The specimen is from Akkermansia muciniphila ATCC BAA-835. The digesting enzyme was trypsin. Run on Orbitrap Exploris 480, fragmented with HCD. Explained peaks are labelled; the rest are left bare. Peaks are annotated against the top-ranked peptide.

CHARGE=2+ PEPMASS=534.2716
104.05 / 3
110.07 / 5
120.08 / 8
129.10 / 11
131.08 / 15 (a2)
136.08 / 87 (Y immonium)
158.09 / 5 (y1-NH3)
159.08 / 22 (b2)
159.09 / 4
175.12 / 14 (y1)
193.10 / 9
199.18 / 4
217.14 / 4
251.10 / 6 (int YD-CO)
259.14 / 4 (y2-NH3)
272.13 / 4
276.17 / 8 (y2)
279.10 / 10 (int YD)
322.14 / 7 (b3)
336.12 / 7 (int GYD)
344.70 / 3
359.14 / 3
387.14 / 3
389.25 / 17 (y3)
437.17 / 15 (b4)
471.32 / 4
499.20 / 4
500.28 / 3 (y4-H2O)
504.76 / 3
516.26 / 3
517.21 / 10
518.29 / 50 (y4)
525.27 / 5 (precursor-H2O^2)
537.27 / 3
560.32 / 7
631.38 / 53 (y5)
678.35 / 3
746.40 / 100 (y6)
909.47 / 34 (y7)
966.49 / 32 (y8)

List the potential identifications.
* TGYDIELTR (0.99)

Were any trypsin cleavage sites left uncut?
It has none.

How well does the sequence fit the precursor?
Error -0.8 ppm vs. calculated m/z 534.2720.